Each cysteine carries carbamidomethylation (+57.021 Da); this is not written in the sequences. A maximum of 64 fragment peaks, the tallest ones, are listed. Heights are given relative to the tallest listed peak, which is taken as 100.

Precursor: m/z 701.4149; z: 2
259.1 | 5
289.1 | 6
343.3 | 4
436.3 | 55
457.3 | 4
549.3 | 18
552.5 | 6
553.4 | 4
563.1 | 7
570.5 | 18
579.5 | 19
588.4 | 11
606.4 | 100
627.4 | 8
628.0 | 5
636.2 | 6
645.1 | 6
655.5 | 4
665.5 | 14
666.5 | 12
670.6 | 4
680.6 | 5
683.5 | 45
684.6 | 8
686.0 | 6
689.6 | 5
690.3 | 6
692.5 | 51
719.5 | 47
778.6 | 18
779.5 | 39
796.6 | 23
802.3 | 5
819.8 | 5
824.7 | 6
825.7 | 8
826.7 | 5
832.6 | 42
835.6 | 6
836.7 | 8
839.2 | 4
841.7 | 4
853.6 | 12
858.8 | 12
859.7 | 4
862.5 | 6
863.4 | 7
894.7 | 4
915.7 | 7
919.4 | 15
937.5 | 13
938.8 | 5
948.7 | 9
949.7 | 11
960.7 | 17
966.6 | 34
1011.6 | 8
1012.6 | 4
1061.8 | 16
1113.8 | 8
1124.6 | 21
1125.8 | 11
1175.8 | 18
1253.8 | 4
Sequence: ILNTQLIGIFNR
Confidence: confident
Alternative assignments: none close
Error: +0.9 ppm
Explained intensity: 74%
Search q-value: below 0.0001
Protein match: Uncharacterized protein (NWMN_2030, A0A0H3KI05)
Residues: 4-15
Organism: Staphylococcus aureus
Measured neutral mass: 1400.815 Da
Explained peaks:
| m/z | ion |
|---|---|
| 606.4 | y5 |
| 436.3 | y3 |
| 692.5 | p-18(2+) |
| 719.5 | y6 |
| 683.5 | b6 |
| 832.6 | y7 |
| 779.5 | b7-17 |
| 966.6 | b9 |
| 796.6 | b7 |
| 579.5 | y10-18(2+) |
| 549.3 | y4 |
| 778.6 | b7-18 |
| 570.5 | b5 |
| 1175.8 | y10 |
| 960.7 | y8 |
| 1061.8 | y9 |
| 665.5 | b6-18 |
| 853.6 | b8 |
| 588.4 | y5-18 or y10(2+) |
| 949.7 | b9-17 |
| 948.7 | b9-18 |
| 1113.8 | b10 |
| 825.7 | a8 |
| 684.6 | b6+i |
| 645.1 | y11(2+) |
| 552.5 | b5-18 |
| 835.6 | b8-18 |
| 289.1 | y2 |
| 655.5 | a6 |

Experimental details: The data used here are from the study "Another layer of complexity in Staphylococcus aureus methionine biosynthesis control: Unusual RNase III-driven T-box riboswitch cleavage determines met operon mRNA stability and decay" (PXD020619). Sample organism: Staphylococcus aureus subsp. aureus str. Newman. Experimental condition: strain: Newman; material: cells; medium: chemically defined medium without methionine; treatment: methionine addition after methionine deprivation; dose: 10 mM methionine; time: 240 min after methionine addition; method: Orbitrap Elite, label-free. Digest: trypsin. Fragmentation was done with CID. Fragment masses are of low resolution, good to about 0.5 m/z.